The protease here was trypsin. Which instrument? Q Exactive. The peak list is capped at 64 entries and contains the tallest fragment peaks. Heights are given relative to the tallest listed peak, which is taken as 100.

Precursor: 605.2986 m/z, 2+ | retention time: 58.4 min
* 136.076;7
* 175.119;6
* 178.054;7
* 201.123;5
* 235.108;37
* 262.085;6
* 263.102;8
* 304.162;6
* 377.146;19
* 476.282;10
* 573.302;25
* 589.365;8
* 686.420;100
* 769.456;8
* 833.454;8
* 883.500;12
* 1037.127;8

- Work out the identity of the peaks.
  175.12 y1
476.28 y4
589.37 y5
686.42 y6
833.45 y7
263.10 b2
377.15 b3
769.46 y7-CH4SO
883.50 y8-CH4SO
235.11 a2
573.30 parent-CH4SO++
201.12 internal-IS
262.09 internal-NM(ox)

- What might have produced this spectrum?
  DFNM(ox)PLTISR 0.99

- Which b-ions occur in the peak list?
  b2 and b3.

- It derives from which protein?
  LIM domain-binding protein 3 (Ldb3, Q9JKS4), residues 22 to 31.